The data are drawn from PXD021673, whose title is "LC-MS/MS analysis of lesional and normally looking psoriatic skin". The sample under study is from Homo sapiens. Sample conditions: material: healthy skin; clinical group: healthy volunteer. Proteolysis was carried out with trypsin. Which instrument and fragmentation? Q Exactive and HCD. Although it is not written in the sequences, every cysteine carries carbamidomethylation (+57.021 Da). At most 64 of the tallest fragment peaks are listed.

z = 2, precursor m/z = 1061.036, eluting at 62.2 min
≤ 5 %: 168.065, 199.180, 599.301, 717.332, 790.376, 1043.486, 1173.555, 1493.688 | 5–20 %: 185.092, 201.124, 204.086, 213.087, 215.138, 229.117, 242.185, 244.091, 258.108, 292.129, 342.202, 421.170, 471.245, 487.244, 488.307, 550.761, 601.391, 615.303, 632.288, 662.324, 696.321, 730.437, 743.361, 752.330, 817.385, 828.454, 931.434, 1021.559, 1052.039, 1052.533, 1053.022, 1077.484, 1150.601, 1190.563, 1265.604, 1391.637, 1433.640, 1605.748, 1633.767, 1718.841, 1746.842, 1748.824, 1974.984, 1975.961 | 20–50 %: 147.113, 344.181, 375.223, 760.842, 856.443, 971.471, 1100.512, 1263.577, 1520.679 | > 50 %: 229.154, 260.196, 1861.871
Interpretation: ARMQQQLDEYQELLDIK [0.99]
Modified residues: none
Formula: C91H149N25O31S
Calculated mass: 2120.0572 Da
Explained intensity: 68%
Backbone bonds with an ion: 13 of 16
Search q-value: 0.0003
Source protein: Prelamin-A/C (LMNA, P02545)
Observed mass: 2120.057 Da
Order not shown by the fragments: A1-Q4
Peak annotations:
y1: 147.113
y2: 260.196
y3: 375.223
y4: 488.307
y5: 601.391
y6: 730.437
y8: 1021.559
y9: 1150.601
b4: 487.244
b5: 615.303
b6: 743.361
b7: 856.443
b8: 971.471
b9: 1100.512
b9(2+): 550.761
b10: 1263.577
b10(2+): 632.288
b11: 1391.637
b11(2+): 696.321
b12: 1520.679
b12(2+): 760.842
b13: 1633.767
b13(2+): 817.385
b14: 1746.842
b15: 1861.871
b15(2+): 931.434
y2-H2O: 242.185
b12-NH3(2+): 752.330
a7: 828.454
a14: 1718.841
internal-LD-CO: 201.124
internal-LD: 229.117
internal-QE: 258.108
internal-YQ: 292.129
internal-LLD: 342.202
internal-EYQ: 421.170
internal-ELLD: 471.245